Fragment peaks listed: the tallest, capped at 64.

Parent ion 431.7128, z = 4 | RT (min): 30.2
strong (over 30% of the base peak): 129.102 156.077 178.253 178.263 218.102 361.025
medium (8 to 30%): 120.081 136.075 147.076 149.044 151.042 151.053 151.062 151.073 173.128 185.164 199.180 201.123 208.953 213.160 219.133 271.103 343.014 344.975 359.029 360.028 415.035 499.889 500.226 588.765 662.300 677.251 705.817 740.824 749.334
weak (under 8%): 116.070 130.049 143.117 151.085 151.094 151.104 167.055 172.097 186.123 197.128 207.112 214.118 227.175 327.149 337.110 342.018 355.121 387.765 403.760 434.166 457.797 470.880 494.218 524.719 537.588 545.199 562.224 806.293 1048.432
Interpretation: IISSFKNKEDQYDH - confident
Mods: none
Formula: C76H114N20O26
Calculated monoisotopic mass: 1722.8213 Da
Matched intensity: 29%
Cleavages seen: 12 of 13
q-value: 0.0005
From protein: Heat shock 70 kDa protein 4 (HSPA4, P34932)
Protein positions: 712-725
Organism: Homo sapiens
Explained peaks: y1 +H at 156.08, y2 +D at 271.10, y3 +Y at 434.17, y4 +Q at 562.22, y5 +D at 677.25, y6 +E at 806.29, y8 +NK at 1048.43, y8 2+ at 524.72, y9 2+ +K at 588.77, y10 2+ +F at 662.30, y11 2+ +S at 705.82, y11 3+ at 470.88, y12 2+ +S at 749.33, y12 3+ at 499.89, y13 3+ +I at 537.59, b2 +II at 227.18, y4-NH3 at 545.20, y12-NH3 2+ at 740.82, a2 at 199.18, Imm-F at 120.08, Imm-Y at 136.08, y12 3+ isotope at 500.23

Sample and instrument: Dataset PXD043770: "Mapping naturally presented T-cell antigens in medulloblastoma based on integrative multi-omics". Taxonomy: Homo sapiens. Conditions of this sample: material: brain tumor tissue; clinical group: medulloblastoma; extract: HLA class II immunoprecipitation (Tü39 and L243). The peptides went into the measurement without being digested by a protease. The mass spectrometer used was Orbitrap Fusion Lumos, with HCD as the fragmentation method.